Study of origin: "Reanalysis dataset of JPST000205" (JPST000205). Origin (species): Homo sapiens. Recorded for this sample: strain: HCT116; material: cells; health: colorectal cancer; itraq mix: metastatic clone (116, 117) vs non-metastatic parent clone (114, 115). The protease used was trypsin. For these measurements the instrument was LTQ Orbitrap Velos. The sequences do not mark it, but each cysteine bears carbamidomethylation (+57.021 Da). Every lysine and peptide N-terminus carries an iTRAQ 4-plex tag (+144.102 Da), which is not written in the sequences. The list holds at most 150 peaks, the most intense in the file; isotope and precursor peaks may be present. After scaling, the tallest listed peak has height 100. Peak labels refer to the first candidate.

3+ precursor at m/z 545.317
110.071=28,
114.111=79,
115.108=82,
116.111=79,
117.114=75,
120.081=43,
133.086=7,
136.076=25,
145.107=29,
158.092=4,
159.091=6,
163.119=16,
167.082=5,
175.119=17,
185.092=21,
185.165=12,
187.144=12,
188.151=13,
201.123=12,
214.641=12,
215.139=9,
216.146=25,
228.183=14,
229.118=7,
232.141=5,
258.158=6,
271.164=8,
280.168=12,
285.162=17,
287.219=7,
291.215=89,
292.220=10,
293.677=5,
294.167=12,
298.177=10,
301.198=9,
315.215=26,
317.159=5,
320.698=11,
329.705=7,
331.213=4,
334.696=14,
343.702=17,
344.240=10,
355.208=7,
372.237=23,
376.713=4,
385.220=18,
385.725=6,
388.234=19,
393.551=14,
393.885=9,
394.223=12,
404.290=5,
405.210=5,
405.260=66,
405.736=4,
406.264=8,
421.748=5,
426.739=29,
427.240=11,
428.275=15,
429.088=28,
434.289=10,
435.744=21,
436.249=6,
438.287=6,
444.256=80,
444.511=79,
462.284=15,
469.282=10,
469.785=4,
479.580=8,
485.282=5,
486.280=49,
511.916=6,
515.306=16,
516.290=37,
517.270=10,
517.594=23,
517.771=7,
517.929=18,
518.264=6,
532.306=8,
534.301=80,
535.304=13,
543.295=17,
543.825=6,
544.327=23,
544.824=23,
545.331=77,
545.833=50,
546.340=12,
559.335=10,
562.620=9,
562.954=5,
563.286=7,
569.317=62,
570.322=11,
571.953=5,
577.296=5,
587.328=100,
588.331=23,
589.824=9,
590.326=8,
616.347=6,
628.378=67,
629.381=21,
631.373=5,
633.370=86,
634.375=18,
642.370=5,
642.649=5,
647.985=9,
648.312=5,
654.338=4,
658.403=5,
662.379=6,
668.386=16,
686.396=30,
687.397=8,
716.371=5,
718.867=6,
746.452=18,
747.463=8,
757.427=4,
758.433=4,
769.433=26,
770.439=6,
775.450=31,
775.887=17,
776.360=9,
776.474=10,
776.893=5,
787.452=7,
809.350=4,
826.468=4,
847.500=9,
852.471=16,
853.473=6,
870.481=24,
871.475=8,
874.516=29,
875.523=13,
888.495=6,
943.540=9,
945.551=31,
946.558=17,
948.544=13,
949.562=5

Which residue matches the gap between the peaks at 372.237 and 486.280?
Gap of 114.043 observed, consistent with residue mass 114.043 for asparagine (N).

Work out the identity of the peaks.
[(291.215, "y1"), (405.260, "y2"), (534.301, "y3"), (633.370, "y4"), (746.452, "y5"), (847.500, "y6"), (948.544, "y7"), (216.146, "b1"), (372.237, "b3"), (486.280, "b4"), (587.328, "b5"), (686.396, "b6"), (787.452, "b7"), (888.495, "b8"), (388.234, "y2-NH3"), (516.290, "y3-H2O"), (517.270, "y3-NH3"), (616.347, "y4-NH3"), (515.306, "y8-H2O++"), (569.317, "b5-H2O"), (668.386, "b6-H2O"), (769.433, "b7-H2O"), (870.481, "b8-H2O"), (188.151, "a1"), (344.240, "a3"), (559.335, "a5"), (658.403, "a6"), (187.144, "TL-CO internal"), (201.123, "TV internal"), (215.139, "TL internal"), (229.118, "VE internal"), (145.107, "tag ion"), (114.111, "reporter"), (115.108, "reporter"), (116.111, "reporter"), (117.114, "reporter"), (292.220, "y1 13C"), (406.264, "y2 13C"), (535.304, "y3 13C"), (570.322, "b5-H2O 13C"), (588.331, "b5 13C"), (634.375, "y4 13C"), (687.397, "b6 13C"), (747.463, "y5 13C"), (770.439, "b7-H2O 13C"), (871.475, "b8-H2O 13C"), (949.562, "y7 13C")]

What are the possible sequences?
AGVNTVTTLVENK
Estimated confidence: 0.99

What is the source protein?
Large ribosomal subunit protein eL8 (RPL7A, P62424), residues 138 to 150.

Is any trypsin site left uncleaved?
None present.

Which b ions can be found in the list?
b1, b3, b4, b5, b6, b7 and b8.